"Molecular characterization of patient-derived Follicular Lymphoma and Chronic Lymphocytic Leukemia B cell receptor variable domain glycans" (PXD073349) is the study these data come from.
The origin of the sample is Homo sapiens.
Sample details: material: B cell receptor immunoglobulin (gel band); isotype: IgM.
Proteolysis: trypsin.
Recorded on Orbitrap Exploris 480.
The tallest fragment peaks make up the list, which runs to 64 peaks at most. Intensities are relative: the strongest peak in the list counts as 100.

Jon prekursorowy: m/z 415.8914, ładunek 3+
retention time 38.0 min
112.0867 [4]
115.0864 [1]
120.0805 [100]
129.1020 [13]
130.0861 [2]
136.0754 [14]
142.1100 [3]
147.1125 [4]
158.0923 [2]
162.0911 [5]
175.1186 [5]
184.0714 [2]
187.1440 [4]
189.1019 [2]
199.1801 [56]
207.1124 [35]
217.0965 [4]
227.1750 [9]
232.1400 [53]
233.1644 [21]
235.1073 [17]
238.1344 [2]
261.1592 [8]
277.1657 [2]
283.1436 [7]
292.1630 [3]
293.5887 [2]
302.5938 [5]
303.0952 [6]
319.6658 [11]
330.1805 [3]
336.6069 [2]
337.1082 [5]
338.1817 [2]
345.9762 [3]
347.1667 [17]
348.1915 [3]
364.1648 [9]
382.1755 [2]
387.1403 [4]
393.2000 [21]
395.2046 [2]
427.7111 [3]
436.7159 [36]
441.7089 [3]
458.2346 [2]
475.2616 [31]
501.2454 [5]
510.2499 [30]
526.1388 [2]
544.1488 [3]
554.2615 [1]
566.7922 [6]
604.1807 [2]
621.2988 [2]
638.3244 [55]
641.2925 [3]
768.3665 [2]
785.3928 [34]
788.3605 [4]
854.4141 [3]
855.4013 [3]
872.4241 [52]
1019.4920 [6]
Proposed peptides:
1. LLFSFYKDGR - 0.99
Chemical formula: C60H88N14O15; Calculated monoisotopic mass: 1244.6554 Da; Precursor error: -2.4 ppm; Backbone bonds with an ion: 9 of 9; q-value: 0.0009; Protein: Fc receptor-like A (FCRLA, Q7L513); Taxon: Homo sapiens; Neutral mass: 1244.652 Da
Peak annotations:
- Imm-F, 120.0805
- a2, 199.1801
- y5, 638.3244
- y2, 232.1400
- y7, 872.4241
- y7^2, 436.7159
- FS-CO internal, 207.1124
- y6, 785.3928
- y4, 475.2616
- y8^2, 510.2499
- LF-CO internal, 233.1644
- y6^2, 393.2000
- FS internal, 235.1073
- y3, 347.1667
- Imm-Y, 136.0754
- y5^2, 319.6658
- FSF-H2O internal, 364.1648
- b2, 227.1750
- LF internal, 261.1592
- y8, 1019.4920
- y9^2, 566.7922
- y8-H2O^2, 501.2454
- y1, 175.1186
- Imm-R-NH3, 112.0867
- FS-H2O internal, 217.0965
- YK internal, 292.1630
- LFS internal, 348.1915
- y7-H2O^2, 427.7111
- LFS-H2O internal, 330.1805
- y7-H2O, 854.4141
- y7-NH3, 855.4013
- y5-NH3, 621.2988
- FSF internal, 382.1755
- y1-NH3, 158.0923
- y4^2, 238.1344
- y6-NH3, 768.3665
- y4-NH3, 458.2346
- FYKD internal, 554.2615